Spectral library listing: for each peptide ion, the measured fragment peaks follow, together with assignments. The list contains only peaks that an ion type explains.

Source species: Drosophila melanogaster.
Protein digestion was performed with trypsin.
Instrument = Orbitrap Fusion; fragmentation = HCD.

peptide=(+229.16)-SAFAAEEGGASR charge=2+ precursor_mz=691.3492
<pre>
mz[230.170] = 999 whole tag
mz[447.231] = 870 y5
mz[606.345] = 769 b4
mz[677.383] = 720 b5
mz[806.426] = 679 b6
mz[535.308] = 607 b3
mz[388.239] = 583 b2
mz[317.202] = 578 b1
mz[175.119] = 573 y1
mz[576.274] = 525 y6
mz[847.392] = 414 y9
mz[1065.497] = 351 y11
mz[994.460] = 345 y10
mz[245.124] = 338 y2-NH3
mz[776.354] = 296 y8
mz[360.244] = 279 a2
mz[289.207] = 278 a1
mz[682.345] = 278 prec-H2O^2
mz[935.469] = 272 b7
mz[1049.512] = 248 b9
mz[158.093] = 236 y1-NH3
mz[507.313] = 217 a3
mz[430.205] = 132 y5-NH3
mz[705.317] = 131 y7
mz[778.431] = 130 a6
mz[992.490] = 123 b8
mz[578.350] = 102 a4
mz[1120.548] = 101 b10
mz[316.162] = 95 y3-NH3
mz[262.151] = 81 y2
mz[201.087] = 76 internal-AE
mz[649.388] = 74 a5
mz[390.210] = 74 y4
mz[907.474] = 68 a7
mz[290.150] = 65 internal-AFA
mz[373.183] = 61 y4-NH3
mz[558.264] = 59 y6-H2O
mz[259.092] = 58 internal-EE
mz[559.247] = 55 y6-NH3
mz[1092.554] = 49 a10
mz[219.113] = 48 internal-AF
mz[333.188] = 47 y3
</pre>
Certainty: 99%

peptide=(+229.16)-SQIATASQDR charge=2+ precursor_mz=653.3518
<pre>
mz[175.119] = 999 y1
mz[445.260] = 689 b2
mz[230.170] = 608 whole tag
mz[629.382] = 513 b4
mz[558.345] = 477 b3
mz[730.429] = 422 b5
mz[748.358] = 382 y7
mz[317.202] = 342 b1
mz[530.350] = 251 a3
mz[801.467] = 251 b6
mz[861.442] = 238 y8
mz[644.346] = 202 prec-H2O^2
mz[989.501] = 192 y9
mz[289.207] = 162 a1
mz[712.419] = 162 b5-H2O
mz[417.266] = 159 a2
mz[158.092] = 155 y1-NH3
mz[677.321] = 155 y6
mz[888.499] = 145 b7
mz[1131.579] = 142 b9
mz[273.119] = 141 y2-NH3
mz[216.098] = 121 internal-SQ
mz[576.273] = 118 y5
mz[783.456] = 102 b6-H2O
mz[505.236] = 95 y4
mz[488.210] = 92 y4-NH3
mz[427.250] = 78 b2-H2O
mz[870.488] = 77 b7-H2O
mz[401.178] = 67 y3-NH3
mz[290.146] = 67 y2
mz[702.435] = 64 a5
mz[601.387] = 56 a4
mz[331.125] = 56 internal-SQD
mz[972.475] = 54 y9-NH3
mz[773.471] = 52 a6
mz[418.204] = 48 y3
mz[731.330] = 43 y7-NH3
mz[1016.556] = 41 b8
mz[244.093] = 41 internal-QD
mz[559.247] = 38 y5-NH3
mz[173.092] = 38 internal-AT
</pre>
Certainty: 99%